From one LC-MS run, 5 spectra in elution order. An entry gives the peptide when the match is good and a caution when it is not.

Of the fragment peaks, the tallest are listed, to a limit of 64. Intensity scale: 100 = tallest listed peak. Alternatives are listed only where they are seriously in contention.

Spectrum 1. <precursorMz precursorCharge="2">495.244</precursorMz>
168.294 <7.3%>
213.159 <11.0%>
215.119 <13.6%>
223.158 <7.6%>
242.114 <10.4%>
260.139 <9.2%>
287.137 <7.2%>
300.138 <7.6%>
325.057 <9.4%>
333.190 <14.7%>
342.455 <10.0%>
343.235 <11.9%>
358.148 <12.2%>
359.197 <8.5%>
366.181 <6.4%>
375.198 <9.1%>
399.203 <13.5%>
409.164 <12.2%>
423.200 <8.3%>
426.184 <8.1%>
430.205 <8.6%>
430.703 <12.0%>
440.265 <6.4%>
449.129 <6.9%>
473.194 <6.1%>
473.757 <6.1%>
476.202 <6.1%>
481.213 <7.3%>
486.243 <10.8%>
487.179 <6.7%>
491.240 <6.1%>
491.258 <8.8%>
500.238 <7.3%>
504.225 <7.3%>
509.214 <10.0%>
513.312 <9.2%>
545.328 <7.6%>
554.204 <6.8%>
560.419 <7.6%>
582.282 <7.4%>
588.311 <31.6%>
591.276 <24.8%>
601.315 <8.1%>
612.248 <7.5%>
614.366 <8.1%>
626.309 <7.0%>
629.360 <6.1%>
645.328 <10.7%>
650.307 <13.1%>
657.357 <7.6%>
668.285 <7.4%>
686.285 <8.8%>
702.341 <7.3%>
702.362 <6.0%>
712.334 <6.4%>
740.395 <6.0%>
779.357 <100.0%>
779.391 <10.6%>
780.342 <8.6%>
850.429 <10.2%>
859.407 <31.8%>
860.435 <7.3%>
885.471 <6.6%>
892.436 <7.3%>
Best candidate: ASGAGGVGGGGGGK selected as M+1, probability 70%
Peak labels:
168.294 <7.3%> none
213.159 <11.0%> none
215.119 <13.6%> none
223.158 <7.6%> none
242.114 <10.4%> none
260.139 <9.2%> none
287.137 <7.2%> b4
300.138 <7.6%> none
325.057 <9.4%> none
333.190 <14.7%> none
342.455 <10.0%> none
343.235 <11.9%> none
358.148 <12.2%> none
359.197 <8.5%> none
366.181 <6.4%> none
375.198 <9.1%> y5
399.203 <13.5%> none
409.164 <12.2%> none
423.200 <8.3%> none
426.184 <8.1%> none
430.205 <8.6%> none
430.703 <12.0%> none
440.265 <6.4%> none
449.129 <6.9%> none
473.194 <6.1%> none
473.757 <6.1%> none
476.202 <6.1%> none
481.213 <7.3%> none
486.243 <10.8%> none
487.179 <6.7%> none
491.240 <6.1%> none
491.258 <8.8%> none
500.238 <7.3%> b7
504.225 <7.3%> none
509.214 <10.0%> none
513.312 <9.2%> none
545.328 <7.6%> none
554.204 <6.8%> none
560.419 <7.6%> none
582.282 <7.4%> none
588.311 <31.6%> y8
591.276 <24.8%> none
601.315 <8.1%> none
612.248 <7.5%> none
614.366 <8.1%> none
626.309 <7.0%> none
629.360 <6.1%> none
645.328 <10.7%> y9
650.307 <13.1%> none
657.357 <7.6%> none
668.285 <7.4%> none
686.285 <8.8%> none
702.341 <7.3%> none
702.362 <6.0%> y10
712.334 <6.4%> none
740.395 <6.0%> none
779.357 <100.0%> none
779.391 <10.6%> none
780.342 <8.6%> none
850.429 <10.2%> none
859.407 <31.8%> none
860.435 <7.3%> none
885.471 <6.6%> none
892.436 <7.3%> none

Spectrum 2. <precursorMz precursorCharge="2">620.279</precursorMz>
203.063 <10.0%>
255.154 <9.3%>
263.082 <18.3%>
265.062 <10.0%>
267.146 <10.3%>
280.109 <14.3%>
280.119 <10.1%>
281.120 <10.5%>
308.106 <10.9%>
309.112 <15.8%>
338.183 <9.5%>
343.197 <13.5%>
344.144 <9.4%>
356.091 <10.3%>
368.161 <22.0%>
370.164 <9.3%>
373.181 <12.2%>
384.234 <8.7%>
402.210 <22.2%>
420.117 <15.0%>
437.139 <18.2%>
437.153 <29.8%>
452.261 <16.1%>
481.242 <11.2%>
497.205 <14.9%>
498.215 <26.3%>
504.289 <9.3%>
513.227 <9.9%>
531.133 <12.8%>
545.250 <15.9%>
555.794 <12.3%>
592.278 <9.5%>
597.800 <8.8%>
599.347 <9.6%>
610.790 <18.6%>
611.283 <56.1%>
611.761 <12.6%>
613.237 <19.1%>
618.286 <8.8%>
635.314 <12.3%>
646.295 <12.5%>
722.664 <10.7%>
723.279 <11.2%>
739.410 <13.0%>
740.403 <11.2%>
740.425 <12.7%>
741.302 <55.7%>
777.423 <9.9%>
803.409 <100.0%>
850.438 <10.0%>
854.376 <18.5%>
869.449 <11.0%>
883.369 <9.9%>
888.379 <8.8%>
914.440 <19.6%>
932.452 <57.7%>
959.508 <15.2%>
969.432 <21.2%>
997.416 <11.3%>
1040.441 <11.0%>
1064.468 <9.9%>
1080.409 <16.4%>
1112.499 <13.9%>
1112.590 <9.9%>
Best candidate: QAAN[Deamidated]LQDC[Carbamidomethyl]YR, probability 60%; alternatively Q[Deamidated]AANLQDC[Carbamidomethyl]YR, probability 20%; alternatively QAANLQDC[Carbamidomethyl]YR selected as M+1, probability 15%
Peak labels (top candidate):
203.063 <10.0%> none
255.154 <9.3%> none
263.082 <18.3%> none
265.062 <10.0%> none
267.146 <10.3%> none
280.109 <14.3%> none
280.119 <10.1%> none
281.120 <10.5%> none
308.106 <10.9%> none
309.112 <15.8%> none
338.183 <9.5%> y2
343.197 <13.5%> none
344.144 <9.4%> none
356.091 <10.3%> none
368.161 <22.0%> b4-H2O
370.164 <9.3%> none
373.181 <12.2%> none
384.234 <8.7%> none
402.210 <22.2%> none
420.117 <15.0%> none
437.139 <18.2%> none
437.153 <29.8%> none
452.261 <16.1%> none
481.242 <11.2%> b5-H2O
497.205 <14.9%> none
498.215 <26.3%> y3
504.289 <9.3%> none
513.227 <9.9%> none
531.133 <12.8%> none
545.250 <15.9%> none
555.794 <12.3%> none
592.278 <9.5%> none
597.800 <8.8%> none
599.347 <9.6%> none
610.790 <18.6%> none
611.283 <56.1%> none
611.761 <12.6%> parent-NH3 2+
613.237 <19.1%> y4
618.286 <8.8%> none
635.314 <12.3%> none
646.295 <12.5%> none
722.664 <10.7%> none
723.279 <11.2%> y5-H2O
739.410 <13.0%> none
740.403 <11.2%> none
740.425 <12.7%> none
741.302 <55.7%> y5
777.423 <9.9%> none
803.409 <100.0%> none
850.438 <10.0%> none
854.376 <18.5%> y6
869.449 <11.0%> none
883.369 <9.9%> none
888.379 <8.8%> none
914.440 <19.6%> none
932.452 <57.7%> none
959.508 <15.2%> none
969.432 <21.2%> none
997.416 <11.3%> none
1040.441 <11.0%> y8
1064.468 <9.9%> none
1080.409 <16.4%> none
1112.499 <13.9%> none
1112.590 <9.9%> none

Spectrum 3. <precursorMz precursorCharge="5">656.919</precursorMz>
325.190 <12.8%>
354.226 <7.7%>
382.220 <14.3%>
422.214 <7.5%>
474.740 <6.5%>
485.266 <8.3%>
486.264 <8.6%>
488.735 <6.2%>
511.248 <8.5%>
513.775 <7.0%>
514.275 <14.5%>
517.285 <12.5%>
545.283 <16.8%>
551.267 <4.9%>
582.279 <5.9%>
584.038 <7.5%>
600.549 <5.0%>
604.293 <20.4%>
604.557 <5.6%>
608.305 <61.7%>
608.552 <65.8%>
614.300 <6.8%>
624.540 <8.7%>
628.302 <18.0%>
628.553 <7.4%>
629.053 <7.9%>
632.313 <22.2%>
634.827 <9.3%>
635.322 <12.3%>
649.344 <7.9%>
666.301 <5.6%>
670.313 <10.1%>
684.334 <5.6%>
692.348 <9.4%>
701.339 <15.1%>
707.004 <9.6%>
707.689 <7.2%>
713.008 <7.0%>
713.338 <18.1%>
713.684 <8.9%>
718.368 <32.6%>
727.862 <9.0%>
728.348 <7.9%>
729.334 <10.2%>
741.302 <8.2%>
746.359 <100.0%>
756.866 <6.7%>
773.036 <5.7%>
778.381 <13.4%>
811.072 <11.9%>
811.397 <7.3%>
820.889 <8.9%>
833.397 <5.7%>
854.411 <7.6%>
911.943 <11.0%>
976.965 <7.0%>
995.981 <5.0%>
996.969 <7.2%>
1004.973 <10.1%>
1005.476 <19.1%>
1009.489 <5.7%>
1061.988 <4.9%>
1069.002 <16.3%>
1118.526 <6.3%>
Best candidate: none found

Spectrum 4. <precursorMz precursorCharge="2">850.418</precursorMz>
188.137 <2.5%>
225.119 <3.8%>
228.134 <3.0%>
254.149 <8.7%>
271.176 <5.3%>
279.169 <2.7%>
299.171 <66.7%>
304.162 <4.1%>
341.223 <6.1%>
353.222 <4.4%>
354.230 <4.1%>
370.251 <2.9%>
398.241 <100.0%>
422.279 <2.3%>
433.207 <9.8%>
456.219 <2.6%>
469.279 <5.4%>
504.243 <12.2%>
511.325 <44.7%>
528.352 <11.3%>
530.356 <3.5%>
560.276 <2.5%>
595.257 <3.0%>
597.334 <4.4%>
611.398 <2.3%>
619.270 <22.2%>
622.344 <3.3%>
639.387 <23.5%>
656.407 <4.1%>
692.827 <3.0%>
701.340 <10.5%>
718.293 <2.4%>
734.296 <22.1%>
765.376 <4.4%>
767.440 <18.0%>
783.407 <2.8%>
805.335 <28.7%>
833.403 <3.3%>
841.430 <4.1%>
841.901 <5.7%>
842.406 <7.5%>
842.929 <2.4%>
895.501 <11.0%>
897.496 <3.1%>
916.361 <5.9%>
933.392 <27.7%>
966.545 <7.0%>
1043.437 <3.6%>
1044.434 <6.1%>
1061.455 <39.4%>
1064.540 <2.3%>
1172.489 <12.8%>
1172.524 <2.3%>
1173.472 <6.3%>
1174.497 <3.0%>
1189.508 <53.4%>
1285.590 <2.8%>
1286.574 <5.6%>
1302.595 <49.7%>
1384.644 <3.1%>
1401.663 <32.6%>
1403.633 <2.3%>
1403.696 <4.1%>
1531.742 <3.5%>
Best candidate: [Carbamidomethyl]-IQVLQQQADDAEER, probability 90%
Peak labels:
188.137 <2.5%> none
225.119 <3.8%> none
228.134 <3.0%> int QV
254.149 <8.7%> none
271.176 <5.3%> a2
279.169 <2.7%> none
299.171 <66.7%> b2
304.162 <4.1%> y2
341.223 <6.1%> none
353.222 <4.4%> none
354.230 <4.1%> none
370.251 <2.9%> a3
398.241 <100.0%> b3
422.279 <2.3%> none
433.207 <9.8%> y3
456.219 <2.6%> int QQQA
469.279 <5.4%> int QVLQ
504.243 <12.2%> y4
511.325 <44.7%> b4
528.352 <11.3%> none
530.356 <3.5%> none
560.276 <2.5%> none
595.257 <3.0%> y10 2+
597.334 <4.4%> none
611.398 <2.3%> none
619.270 <22.2%> y5
622.344 <3.3%> none
639.387 <23.5%> b5
656.407 <4.1%> none
692.827 <3.0%> y12-NH3 2+
701.340 <10.5%> y12 2+
718.293 <2.4%> none
734.296 <22.1%> y6
765.376 <4.4%> y13 2+
767.440 <18.0%> b6
783.407 <2.8%> none
805.335 <28.7%> y7
833.403 <3.3%> none
841.430 <4.1%> none
841.901 <5.7%> parent-NH3 2+
842.406 <7.5%> parent-NH3 2+ 13C
842.929 <2.4%> none
895.501 <11.0%> b7
897.496 <3.1%> none
916.361 <5.9%> y8-NH3
933.392 <27.7%> y8
966.545 <7.0%> b8
1043.437 <3.6%> y9-H2O
1044.434 <6.1%> y9-NH3
1061.455 <39.4%> y9
1064.540 <2.3%> b9-NH3
1172.489 <12.8%> y10-NH3
1172.524 <2.3%> none
1173.472 <6.3%> none
1174.497 <3.0%> none
1189.508 <53.4%> y10
1285.590 <2.8%> none
1286.574 <5.6%> none
1302.595 <49.7%> y11
1384.644 <3.1%> y12-NH3
1401.663 <32.6%> y12
1403.633 <2.3%> none
1403.696 <4.1%> none
1531.742 <3.5%> none

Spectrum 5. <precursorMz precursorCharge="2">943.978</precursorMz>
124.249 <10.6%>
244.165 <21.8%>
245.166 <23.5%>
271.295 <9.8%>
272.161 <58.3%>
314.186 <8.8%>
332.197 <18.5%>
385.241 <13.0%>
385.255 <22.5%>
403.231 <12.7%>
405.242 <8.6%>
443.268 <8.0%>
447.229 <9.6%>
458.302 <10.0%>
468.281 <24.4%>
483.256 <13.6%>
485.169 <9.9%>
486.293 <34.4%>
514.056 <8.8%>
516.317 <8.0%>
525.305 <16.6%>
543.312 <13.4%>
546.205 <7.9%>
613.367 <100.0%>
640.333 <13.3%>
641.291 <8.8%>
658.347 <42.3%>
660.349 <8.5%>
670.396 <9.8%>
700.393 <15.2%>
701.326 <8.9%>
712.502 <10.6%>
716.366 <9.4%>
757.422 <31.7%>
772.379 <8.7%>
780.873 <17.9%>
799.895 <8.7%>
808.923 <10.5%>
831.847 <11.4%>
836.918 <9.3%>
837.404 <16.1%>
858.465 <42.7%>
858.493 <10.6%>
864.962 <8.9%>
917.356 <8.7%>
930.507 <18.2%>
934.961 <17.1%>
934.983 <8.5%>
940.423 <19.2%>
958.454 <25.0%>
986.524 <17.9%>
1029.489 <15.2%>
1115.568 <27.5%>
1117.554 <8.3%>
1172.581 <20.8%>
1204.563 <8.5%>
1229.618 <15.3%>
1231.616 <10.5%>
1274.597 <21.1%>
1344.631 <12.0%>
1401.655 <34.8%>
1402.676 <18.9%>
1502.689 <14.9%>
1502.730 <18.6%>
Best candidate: [Carbamidomethyl]-TLLTGDGGGEATGSPLAQGK, probability 70%
Peak labels:
124.249 <10.6%> none
244.165 <21.8%> a2
245.166 <23.5%> none
271.295 <9.8%> none
272.161 <58.3%> b2
314.186 <8.8%> none
332.197 <18.5%> y3
385.241 <13.0%> b3
385.255 <22.5%> none
403.231 <12.7%> y4
405.242 <8.6%> none
443.268 <8.0%> none
447.229 <9.6%> none
458.302 <10.0%> none
468.281 <24.4%> b4-H2O
483.256 <13.6%> none
485.169 <9.9%> none
486.293 <34.4%> b4
514.056 <8.8%> none
516.317 <8.0%> y5
525.305 <16.6%> b5-H2O
543.312 <13.4%> b5
546.205 <7.9%> none
613.367 <100.0%> y6
640.333 <13.3%> b6-H2O
641.291 <8.8%> none
658.347 <42.3%> b6
660.349 <8.5%> none
670.396 <9.8%> none
700.393 <15.2%> y7
701.326 <8.9%> y16 2+
712.502 <10.6%> none
716.366 <9.4%> none
757.422 <31.7%> y8
772.379 <8.7%> b8
780.873 <17.9%> none
799.895 <8.7%> y18-NH3 2+
808.923 <10.5%> none
831.847 <11.4%> none
836.918 <9.3%> none
837.404 <16.1%> none
858.465 <42.7%> y9
858.493 <10.6%> none
864.962 <8.9%> none
917.356 <8.7%> none
930.507 <18.2%> none
934.961 <17.1%> parent-H2O 2+
934.983 <8.5%> none
940.423 <19.2%> b10-H2O
958.454 <25.0%> b10
986.524 <17.9%> none
1029.489 <15.2%> b11
1115.568 <27.5%> y12
1117.554 <8.3%> none
1172.581 <20.8%> y13
1204.563 <8.5%> none
1229.618 <15.3%> y14
1231.616 <10.5%> none
1274.597 <21.1%> b14
1344.631 <12.0%> y15
1401.655 <34.8%> y16
1402.676 <18.9%> none
1502.689 <14.9%> y17
1502.730 <18.6%> none

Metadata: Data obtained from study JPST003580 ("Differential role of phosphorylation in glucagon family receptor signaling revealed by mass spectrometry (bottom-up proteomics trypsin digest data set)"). Organism: Homo sapiens. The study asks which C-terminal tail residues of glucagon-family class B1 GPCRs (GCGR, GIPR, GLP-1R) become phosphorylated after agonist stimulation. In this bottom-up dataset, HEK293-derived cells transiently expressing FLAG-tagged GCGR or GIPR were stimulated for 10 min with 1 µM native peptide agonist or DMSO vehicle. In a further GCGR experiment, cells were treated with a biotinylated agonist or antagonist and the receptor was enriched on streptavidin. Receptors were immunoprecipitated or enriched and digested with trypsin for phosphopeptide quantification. The sample: strain: FreeStyle 293-F; material: cells; treatment: vehicle (DMSO); time: 10 min. Proteolysis: trypsin.